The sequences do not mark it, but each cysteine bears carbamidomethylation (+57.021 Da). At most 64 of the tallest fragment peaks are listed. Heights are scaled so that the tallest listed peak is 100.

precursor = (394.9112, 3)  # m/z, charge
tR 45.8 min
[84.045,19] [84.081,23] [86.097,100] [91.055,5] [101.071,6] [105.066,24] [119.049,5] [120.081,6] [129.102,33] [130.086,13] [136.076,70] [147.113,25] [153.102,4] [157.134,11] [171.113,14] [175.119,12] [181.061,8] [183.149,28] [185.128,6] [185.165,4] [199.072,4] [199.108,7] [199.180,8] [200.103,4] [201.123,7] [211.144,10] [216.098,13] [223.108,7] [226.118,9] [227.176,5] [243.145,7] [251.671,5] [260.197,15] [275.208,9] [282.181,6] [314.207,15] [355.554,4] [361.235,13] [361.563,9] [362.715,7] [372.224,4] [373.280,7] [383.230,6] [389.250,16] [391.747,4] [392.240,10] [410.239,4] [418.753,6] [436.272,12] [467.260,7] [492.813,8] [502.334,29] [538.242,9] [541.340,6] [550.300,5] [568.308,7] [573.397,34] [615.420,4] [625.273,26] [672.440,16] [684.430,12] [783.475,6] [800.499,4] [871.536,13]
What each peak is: 147.11 -> y1 +K, 275.21 -> y2 +K, 389.25 -> y3 +N, 502.33 -> y4 +L, 251.67 -> y4^2, 615.42 -> y5 +L, 672.44 -> y6 +G, 800.50 -> y7 +Q, 871.54 -> y8 +A, 436.27 -> y8^2, 492.81 -> y9^2 +I, 541.34 -> y10^2 +P, 199.11 -> b2 +TP, 383.23 -> b4 +IA, 568.31 -> b6 +QG, 129.10 -> y1-H2O, 130.09 -> y1-NH3, 372.22 -> y3-NH3, 783.48 -> y7-NH3, 392.24 -> y7-NH3^2, 550.30 -> b6-H2O, 171.11 -> a2, 282.18 -> int. PIA, 410.24 -> int. PIAQ, 467.26 -> int. PIAQG, 84.05 -> imm Q-NH3, 84.08 -> imm K-NH3, 86.10 -> imm L/I, 101.07 -> imm Q
Top candidate: TPIAQGLLNKK
How sure: 99%
Modified residues: none | Formula: C53H95N15O15 | Calculated mass: 1181.7132 Da | Bond coverage: 10 of 10 | Organism: Segatella baroniae | Residues whose order the peaks leave open: none

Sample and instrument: The sample originates from Segatella baroniae B14. Conditions of this sample: strain: B14; material: cells; medium: M2-B. Proteolysis: trypsin. Instrument and fragmentation method: Q Exactive HF, HCD.